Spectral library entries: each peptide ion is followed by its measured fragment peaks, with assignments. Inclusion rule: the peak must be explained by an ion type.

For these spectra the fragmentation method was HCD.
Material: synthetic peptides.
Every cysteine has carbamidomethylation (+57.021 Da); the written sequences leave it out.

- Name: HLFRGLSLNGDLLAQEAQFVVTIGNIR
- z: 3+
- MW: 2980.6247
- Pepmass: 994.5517
#Mass  Abund  Ion
175.119  225  y1
200.103  141  int(AQ)
251.150  221  b2
258.109  152  int(QE)
329.145  221  int(AQE)
459.267  932  y4
572.351  373  y5
605.820  765  b11²⁺
662.362  890  b12²⁺
662.863  911  b12²⁺ isotope
673.399  866  y6
718.905  595  b13²⁺
719.406  680  b13²⁺ isotope
724.423  131  b6
754.424  536  b14²⁺
754.924  659  b14²⁺ isotope
772.469  999  y7
818.453  368  b15²⁺
818.954  704  b15²⁺ isotope
871.537  846  y8
882.973  648  b16²⁺
883.475  855  b16²⁺ isotope
918.492  435  b17²⁺
918.993  687  b17²⁺ isotope
982.520  401  b18²⁺
983.023  864  b18²⁺ isotope
1018.606  796  y9
1056.056  336  b19²⁺
1056.557  681  b19²⁺ isotope
1105.590  216  b20²⁺
1146.666  564  y10
1197.143  213  b22-NH3²⁺
1206.158  188  y23-NH3²⁺
1210.631  225  b11
1217.704  612  y11
1253.677  127  b23-NH3²⁺
1323.719  171  b12
1346.743  384  y12
1436.800  148  b13
1437.808  204  b13 isotope
1474.798  197  y13
1475.804  283  y13 isotope
1507.845  185  b14
1508.845  195  b14 isotope
1545.845  228  y14
1546.838  249  y14 isotope
Match confidence: almost certain, 99%

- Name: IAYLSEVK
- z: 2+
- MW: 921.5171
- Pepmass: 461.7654
#Mass  Abund  Ion
136.076  76  imm. Y
147.113  14  y1
157.134  283  a2
185.128  478  b2
207.113  43  int(AY-CO)
235.108  32  int(AY)
246.181  42  y2
249.160  15  int(YL-CO)
277.154  13  int(YL)
348.191  82  b3
369.705  103  y6²⁺
375.224  10  y3
575.340  168  y5
738.403  999  y6
809.440  414  y7
Match confidence: almost certain, 99%

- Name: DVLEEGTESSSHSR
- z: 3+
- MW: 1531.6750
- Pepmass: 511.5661
#Mass  Abund  Ion
102.055  71  imm. E
110.071  45  imm. H
131.081  46  int(GT-CO)
141.066  37  int(GT-H2O)
159.076  59  int(GT)
175.119  90  y1
187.071  33  int(EG)
187.108  999  a2
203.103  23  int(TE-CO)
213.087  46  int(TE-H2O)
215.103  306  b2
215.139  275  int(LE-CO)
231.098  108  int(TE)
241.082  69  int(EE-H2O)
243.134  209  int(LE)
259.093  36  int(EE)
262.151  115  y2
270.109  68  int(EGT-H2O)
287.141  27  y5²⁺
288.118  22  int(EGT)
328.187  28  b3
330.655  54  y6²⁺
386.172  68  y7-H2O²⁺
395.180  34  y7²⁺
399.210  94  y3
436.698  25  y8-H2O²⁺
445.703  48  y8²⁺
465.208  40  y9-H2O²⁺
474.213  87  y9²⁺
486.244  126  y4
529.727  116  y10-H2O²⁺
538.734  49  y10²⁺
573.274  206  y5
594.252  79  y11-H2O²⁺
642.293  46  y6-H2O
660.306  470  y6
771.337  75  y7-H2O
789.349  256  y7
890.395  79  y8
947.419  267  y9
1058.449  46  y10-H2O
1076.460  143  y10
Match confidence: almost certain, 99%